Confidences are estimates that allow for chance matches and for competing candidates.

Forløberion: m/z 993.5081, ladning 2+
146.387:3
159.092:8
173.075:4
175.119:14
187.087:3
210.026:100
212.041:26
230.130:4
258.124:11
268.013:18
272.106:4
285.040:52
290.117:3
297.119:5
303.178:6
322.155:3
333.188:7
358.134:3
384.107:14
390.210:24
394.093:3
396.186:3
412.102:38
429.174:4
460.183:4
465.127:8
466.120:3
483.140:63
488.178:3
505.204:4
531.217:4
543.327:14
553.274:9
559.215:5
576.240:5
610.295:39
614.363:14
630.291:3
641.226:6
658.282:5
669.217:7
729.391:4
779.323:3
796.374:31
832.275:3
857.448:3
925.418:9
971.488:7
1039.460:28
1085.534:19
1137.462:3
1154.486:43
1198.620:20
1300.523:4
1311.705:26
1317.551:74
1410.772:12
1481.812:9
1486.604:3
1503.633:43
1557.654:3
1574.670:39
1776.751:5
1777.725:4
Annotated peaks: 175.119 -> y1 | 333.188 -> y3 | 543.327 -> y5 | 614.363 -> y6 | 729.391 -> y7 | 857.448 -> y8 | 971.488 -> y9 | 1085.534 -> y10 | 1198.620 -> y11 | 1311.705 -> y12 | 1410.772 -> y13 | 1481.812 -> y14 | 505.204 -> b5 | 576.240 -> b6 | 488.178 -> b5-17 | 559.215 -> b6-17 | 658.282 -> b7-17
Proposed peptide: FDGNAAVLLNNQDAPIGTR
Assignment confidence: 99%
PTMs: none | Elemental formula: C85H136N26O29 | Precursor mass error: +2.5 ppm | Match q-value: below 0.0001 | Observed mass: 1985.002 Da

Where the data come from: Digestion was done with trypsin. Setup: Q Exactive HF-X, HCD.